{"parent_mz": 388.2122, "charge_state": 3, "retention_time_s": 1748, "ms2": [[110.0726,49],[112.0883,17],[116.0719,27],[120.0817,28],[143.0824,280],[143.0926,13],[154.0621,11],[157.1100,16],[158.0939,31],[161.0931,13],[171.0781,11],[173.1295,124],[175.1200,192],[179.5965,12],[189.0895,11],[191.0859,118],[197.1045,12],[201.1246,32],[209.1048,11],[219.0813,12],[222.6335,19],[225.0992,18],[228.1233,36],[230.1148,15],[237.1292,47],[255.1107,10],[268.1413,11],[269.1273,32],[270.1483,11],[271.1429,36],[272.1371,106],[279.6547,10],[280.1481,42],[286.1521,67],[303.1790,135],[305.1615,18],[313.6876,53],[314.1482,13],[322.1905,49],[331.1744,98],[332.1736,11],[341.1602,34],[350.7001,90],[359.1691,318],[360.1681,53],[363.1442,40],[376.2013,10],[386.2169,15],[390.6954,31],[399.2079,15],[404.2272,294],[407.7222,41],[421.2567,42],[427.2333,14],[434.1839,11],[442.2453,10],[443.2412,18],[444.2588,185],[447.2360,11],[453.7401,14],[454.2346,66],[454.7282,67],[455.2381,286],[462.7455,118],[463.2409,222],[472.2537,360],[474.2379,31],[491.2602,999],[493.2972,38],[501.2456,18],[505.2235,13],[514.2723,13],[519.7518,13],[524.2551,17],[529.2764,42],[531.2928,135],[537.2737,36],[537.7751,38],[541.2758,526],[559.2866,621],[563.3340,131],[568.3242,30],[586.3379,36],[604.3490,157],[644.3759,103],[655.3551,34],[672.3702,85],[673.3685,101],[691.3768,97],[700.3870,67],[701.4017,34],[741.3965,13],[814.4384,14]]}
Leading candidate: RDSLSLSTQR (confidence 99%)
Chemical formula: C46H83N17O18 | Calculated mass: 1161.6102 Da | Explained intensity: 67% | Backbone bonds with an ion: 8 of 9 | Neutral mass: 1161.615 Da | Order not shown by the fragments: R1-D2
What each peak is:
| m/z | ion |
|---|---|
| 112.0883 | immonium R-NH3 |
| 157.1100 | y1-H2O+ |
| 158.0939 | y1-NH3+ |
| 161.0931 | internal ST-CO |
| 171.0781 | internal ST-H2O |
| 173.1295 | internal SL-CO |
| 175.1200 | y1+ |
| 189.0895 | internal ST |
| 201.1246 | internal SL |
| 230.1148 | internal TQ |
| 237.1292 | y4-H2O++ |
| 255.1107 | b2-NH3+ |
| 271.1429 | b5-H2O++ |
| 272.1371 | b2+ |
| 280.1481 | b5++ |
| 286.1521 | y2-NH3+ |
| 303.1790 | y2+ |
| 331.1744 | a3+ |
| 341.1602 | b3-H2O+ |
| 359.1691 | b3+ |
| 386.2169 | y3-H2O+ |
| 404.2272 | y3+ |
| 444.2588 | a4+ |
| 472.2537 | b4+ |
| 474.2379 | y4-NH3+ |
| 491.2602 | y4+ |
| 531.2928 | a5+ |
| 541.2758 | b5-H2O+ |
| 559.2866 | b5+ |
| 586.3379 | y5-H2O+ |
| 604.3490 | y5+ |
| 644.3759 | a6+ |
| 672.3702 | b6+ |
| 673.3685 | y6-H2O+ |
| 691.3768 | y6+ |
| 741.3965 | b7-H2O+ |

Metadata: The origin of the sample is Homo sapiens. Enzyme: trypsin. The spectra were recorded with HCD fragmentation.